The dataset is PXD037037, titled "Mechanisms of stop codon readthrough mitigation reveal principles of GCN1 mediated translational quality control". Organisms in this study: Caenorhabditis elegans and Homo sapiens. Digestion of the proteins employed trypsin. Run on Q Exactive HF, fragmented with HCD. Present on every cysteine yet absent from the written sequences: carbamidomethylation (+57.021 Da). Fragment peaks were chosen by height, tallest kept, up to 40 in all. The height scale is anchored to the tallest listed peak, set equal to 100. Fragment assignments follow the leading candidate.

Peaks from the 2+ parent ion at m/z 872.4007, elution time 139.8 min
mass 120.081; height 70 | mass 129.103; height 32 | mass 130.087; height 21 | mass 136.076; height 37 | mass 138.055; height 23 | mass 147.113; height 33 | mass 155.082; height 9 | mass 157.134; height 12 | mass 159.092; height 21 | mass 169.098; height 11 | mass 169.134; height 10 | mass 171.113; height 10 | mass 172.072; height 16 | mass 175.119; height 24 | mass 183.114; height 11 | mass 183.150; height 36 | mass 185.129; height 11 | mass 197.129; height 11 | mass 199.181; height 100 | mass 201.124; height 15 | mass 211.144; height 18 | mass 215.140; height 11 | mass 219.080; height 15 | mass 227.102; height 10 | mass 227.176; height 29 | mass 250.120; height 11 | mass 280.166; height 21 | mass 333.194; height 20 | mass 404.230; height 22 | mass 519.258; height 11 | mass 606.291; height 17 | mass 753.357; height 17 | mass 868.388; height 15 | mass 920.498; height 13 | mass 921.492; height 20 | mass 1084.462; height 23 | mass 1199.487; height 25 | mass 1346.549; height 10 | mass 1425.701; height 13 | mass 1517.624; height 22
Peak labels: 147.113 (y1 +K); 333.194 (y2 +W); 404.230 (y3 +A); 519.258 (y4 +D); 606.291 (y5 +S); 753.357 (y6 +F); 868.388 (y7 +D); 1084.462 (y9 +SE); 1199.487 (y10 +D); 1346.549 (y11 +F); 1517.624 (y13 +GN); 227.176 (b2 +LI); 129.103 (y1-H2O); 130.087 (y1-NH3); 199.181 (a2); 171.113 (internal IG); 172.072 (internal GN); 120.081 (imm F); 159.092 (imm W)
Proposed sequence: LIGNFDSEDFSDAWK
Estimated probability: 0.99
Modified residues: none
Chemical formula: C79H110N18O27
Matched intensity: 60%
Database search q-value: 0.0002
Protein match: Protein patched homolog 3 (ptc-3, H2L0G5)
Residues: 34-48
Order not shown by the fragments: G3-N4, S7-E8